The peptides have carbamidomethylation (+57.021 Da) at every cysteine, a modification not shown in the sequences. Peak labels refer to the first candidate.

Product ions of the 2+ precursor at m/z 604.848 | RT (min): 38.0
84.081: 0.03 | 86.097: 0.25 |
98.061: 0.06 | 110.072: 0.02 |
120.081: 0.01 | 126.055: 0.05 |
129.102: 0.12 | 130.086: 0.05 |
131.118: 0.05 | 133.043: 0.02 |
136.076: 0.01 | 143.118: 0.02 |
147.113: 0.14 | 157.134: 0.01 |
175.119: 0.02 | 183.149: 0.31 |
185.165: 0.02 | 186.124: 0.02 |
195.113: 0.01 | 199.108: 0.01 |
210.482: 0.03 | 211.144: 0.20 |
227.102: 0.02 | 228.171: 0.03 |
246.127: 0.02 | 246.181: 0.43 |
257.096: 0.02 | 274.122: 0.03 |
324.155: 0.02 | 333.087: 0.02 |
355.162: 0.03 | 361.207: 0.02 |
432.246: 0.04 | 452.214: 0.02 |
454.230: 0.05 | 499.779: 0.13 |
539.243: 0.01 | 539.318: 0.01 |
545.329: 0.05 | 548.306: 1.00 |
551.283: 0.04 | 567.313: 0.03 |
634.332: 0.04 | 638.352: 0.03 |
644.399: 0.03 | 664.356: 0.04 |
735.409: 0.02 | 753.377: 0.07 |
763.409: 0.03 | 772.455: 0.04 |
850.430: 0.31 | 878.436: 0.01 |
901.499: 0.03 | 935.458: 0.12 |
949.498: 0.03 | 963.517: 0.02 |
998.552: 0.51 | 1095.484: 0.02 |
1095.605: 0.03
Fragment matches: 147.113 = y_1 +K, 246.181 = y_2 +V, 361.207 = y_3 +D, 432.246 = y_4 +A, 545.329 = y_5 +I, 644.399 = y_6 +V, 772.455 = y_7 +Q, 901.499 = y_8 +E, 998.552 = y_9 +P, 499.779 = y_9(2+), 1095.605 = y_10 +P, 548.306 = y_10(2+), 211.144 = b_2 +IP, 963.517 = b_9, 129.102 = y_1-H2O, 130.086 = y_1-NH3, 228.171 = y_2-H2O, 183.149 = a_2, 195.113 = PP internal, 199.108 = PE-CO internal, 227.102 = PE internal, 324.155 = PPE internal, 355.162 = PEQ internal, 452.214 = PPEQ internal, 454.230 = PEQV internal, 551.283 = PPEQV internal, 567.313 = PEQVI internal, 638.352 = PEQVIA internal, 84.081 = imm K-NH3, 86.097 = imm L/I
Putative peptide: IPPEQVIADVK
Match probability: 99%
Competing matches: none close
Modifications: none
Molecular formula: C55H93N13O17
Theoretical neutral mass: 1207.6812 Da
Matched intensity: 76%
Bond coverage: 10 of 10
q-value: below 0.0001
Protein's organism: Cupriavidus necator
Precursor neutral mass: 1207.681 Da

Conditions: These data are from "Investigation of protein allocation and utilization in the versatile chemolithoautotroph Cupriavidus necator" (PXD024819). This one is from Cupriavidus necator H16. Conditions of this sample: strain: H16 (DSM 428); genome: GCA_000009285.2; material: whole cells; setting: chemostat steady state; medium: minimal medium, ammonium limitation (fructose carbon source); dilution rate: 0.20 per hour. Proteins were digested with trypsin. The measurements used Q Exactive HF as the mass spectrometer and HCD for fragmentation.